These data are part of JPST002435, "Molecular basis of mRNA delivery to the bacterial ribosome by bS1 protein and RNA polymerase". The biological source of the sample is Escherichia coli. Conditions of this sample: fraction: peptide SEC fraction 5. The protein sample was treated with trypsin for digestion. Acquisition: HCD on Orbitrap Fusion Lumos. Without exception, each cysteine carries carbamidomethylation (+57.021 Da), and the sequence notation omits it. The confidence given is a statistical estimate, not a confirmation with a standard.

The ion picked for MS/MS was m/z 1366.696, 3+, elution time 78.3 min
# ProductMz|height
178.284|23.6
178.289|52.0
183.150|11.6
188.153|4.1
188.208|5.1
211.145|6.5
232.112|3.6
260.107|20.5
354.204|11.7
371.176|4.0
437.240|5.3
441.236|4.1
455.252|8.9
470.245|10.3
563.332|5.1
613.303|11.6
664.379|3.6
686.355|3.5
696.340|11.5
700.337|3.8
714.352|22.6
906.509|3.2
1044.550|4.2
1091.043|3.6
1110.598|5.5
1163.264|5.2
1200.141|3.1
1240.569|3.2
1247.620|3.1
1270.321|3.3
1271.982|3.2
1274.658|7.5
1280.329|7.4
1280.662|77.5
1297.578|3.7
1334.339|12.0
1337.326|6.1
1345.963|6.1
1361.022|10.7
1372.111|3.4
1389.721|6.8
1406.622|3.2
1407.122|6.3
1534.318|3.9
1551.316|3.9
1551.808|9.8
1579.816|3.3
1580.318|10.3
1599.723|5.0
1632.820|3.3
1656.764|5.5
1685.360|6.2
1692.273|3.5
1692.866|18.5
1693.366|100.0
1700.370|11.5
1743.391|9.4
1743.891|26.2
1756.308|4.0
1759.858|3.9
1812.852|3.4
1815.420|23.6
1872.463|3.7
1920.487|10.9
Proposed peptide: VCPIE[Methyl]TPEGPNIGLINSLSVYAQTNE[Methyl]YGFLETPYRK
Confidence: 40%
Competing matches: another sequence or form (prob. 60%)
Neutral mass: 4097.066 Da
Peak labels:
- 232.112: a2
- 260.107: b2
- 354.204: internal PIE[Methyl]
- 371.176: internal CPI
- 441.236: internal LETP
- 455.252: internal PIE[Methyl]T
- 470.245: b4
- 563.332: y4
- 613.303: b5
- 664.379: y5
- 686.355: a6
- 696.340: b6-H2O
- 714.352: b6
- 906.509: y7
- 1110.598: y9
- 1247.620: y21^2
- 1280.329: y34^3
- 1361.022: p-NH3^3
- 1551.316: y27^2
- 1551.808: y27^2+i
- 1579.816: y28^2
- 1580.318: y28^2+i
- 1692.866: y30^2
- 1743.391: y31^2
- 1743.891: y31^2+i
- 1759.858: y14